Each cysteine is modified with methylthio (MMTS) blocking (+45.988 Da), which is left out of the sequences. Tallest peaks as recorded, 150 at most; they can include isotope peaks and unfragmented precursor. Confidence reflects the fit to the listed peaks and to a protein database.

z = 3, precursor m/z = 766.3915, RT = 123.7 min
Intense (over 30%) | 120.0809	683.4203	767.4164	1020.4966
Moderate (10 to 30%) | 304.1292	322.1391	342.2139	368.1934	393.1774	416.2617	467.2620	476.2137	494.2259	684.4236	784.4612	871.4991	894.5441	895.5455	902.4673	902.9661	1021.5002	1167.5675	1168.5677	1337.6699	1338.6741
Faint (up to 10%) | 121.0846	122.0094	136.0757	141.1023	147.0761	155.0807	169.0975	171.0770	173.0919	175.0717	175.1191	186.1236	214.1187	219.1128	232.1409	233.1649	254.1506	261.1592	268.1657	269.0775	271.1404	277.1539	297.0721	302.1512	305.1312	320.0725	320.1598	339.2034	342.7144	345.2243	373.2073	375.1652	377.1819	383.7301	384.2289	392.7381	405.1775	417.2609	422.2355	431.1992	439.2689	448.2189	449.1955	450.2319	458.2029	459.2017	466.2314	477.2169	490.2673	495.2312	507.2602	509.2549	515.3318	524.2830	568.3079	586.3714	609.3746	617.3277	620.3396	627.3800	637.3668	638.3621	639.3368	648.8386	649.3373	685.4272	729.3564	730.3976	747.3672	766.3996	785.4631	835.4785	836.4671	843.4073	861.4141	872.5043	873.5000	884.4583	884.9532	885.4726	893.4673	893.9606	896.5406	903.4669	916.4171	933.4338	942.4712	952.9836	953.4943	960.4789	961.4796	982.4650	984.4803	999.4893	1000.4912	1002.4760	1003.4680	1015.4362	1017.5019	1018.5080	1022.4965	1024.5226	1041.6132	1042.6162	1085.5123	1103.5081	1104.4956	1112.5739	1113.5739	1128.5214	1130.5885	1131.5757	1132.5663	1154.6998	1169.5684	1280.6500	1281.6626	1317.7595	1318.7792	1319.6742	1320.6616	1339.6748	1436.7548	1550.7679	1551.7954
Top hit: SSFATPGVNVGLFCSTPAVALGR
Est. probability: 0.99
Cleavages seen: 19 of 22
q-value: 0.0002
Observed mass: 2296.153 Da
Order not shown by the fragments: P6-V8
Marked peaks:
y1 +R 175.1191
y2 +G 232.1409
y3 +L 345.2243
y4 +A 416.2617
y5 +V 515.3318
y6 +A 586.3714
y7 +P 683.4203
y7++ 342.2139
y8 +T 784.4612
y8++ 392.7381
y9 +S 871.4991
y10 +C 1020.4966
y11 +F 1167.5675
y12 +L 1280.6500
y13 +G 1337.6699
y18++ 902.4673
y19++ +T 952.9836
b2 +SS 175.0717
b3 +F 322.1391
b4 +A 393.1774
b5 +T 494.2259
b8 +PGV 747.3672
b9 +N 861.4141
b10 +V 960.4789
b11 +G 1017.5019
b12 +L 1130.5885
y8-H2O++ 383.7301
y8-NH3++ 384.2289
y18-H2O++ 893.4673
b3-H2O 304.1292
b4-H2O 375.1652
b5-H2O 476.2137
b8-H2O 729.3564
b9-H2O 843.4073
b10-H2O 942.4712
b11-H2O 999.4893
b12-H2O 1112.5739
a2 147.0761
a5 466.2314
int. PA-CO 141.1023
int. PG 155.0807
int. PA 169.0975
int. AT 173.0919
int. VN-CO 186.1236
int. VN 214.1187
int. FA 219.1128
int. LF-CO 233.1649
int. PGV 254.1506
int. LF 261.1592
int. PAV 268.1657
int. FC-CO 269.0775
int. GVN 271.1404
int. FC 297.0721
int. FAT-H2O 302.1512
int. FAT 320.1598
int. PAVA 339.2034
int. PGVN 368.1934
int. PGVNV 467.2620
int. PGVNVG 524.2830
immonium F 120.0809
immonium F isotope 121.0846
b3-H2O isotope 305.1312
y7++ isotope 342.7144
y4 isotope 417.2609
b5-H2O isotope 477.2169
b5 isotope 495.2312
y7 isotope 684.4236
y7 2nd isotope 685.4272
y8 isotope 785.4631
y9 isotope 872.5043
y9 2nd isotope 873.5000
y18++ isotope 902.9661
y18++ 2nd isotope 903.4669
b10 isotope 961.4796
b11-H2O isotope 1000.4912
b11 isotope 1018.5080
y10 isotope 1021.5002
y10 2nd isotope 1022.4965
b12-H2O isotope 1113.5739
y11 isotope 1168.5677
y11 2nd isotope 1169.5684
y12 isotope 1281.6626
y13 isotope 1338.6741
y13 2nd isotope 1339.6748

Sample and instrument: Sample from Rattus norvegicus. Conditions of this sample: strain: BXH6 recombinant inbred; material: liver; genotype: Tuft1 nonsense mutant. The digest was prepared with trypsin. Fragmentation by HCD; spectra measured on Orbitrap Exploris 480.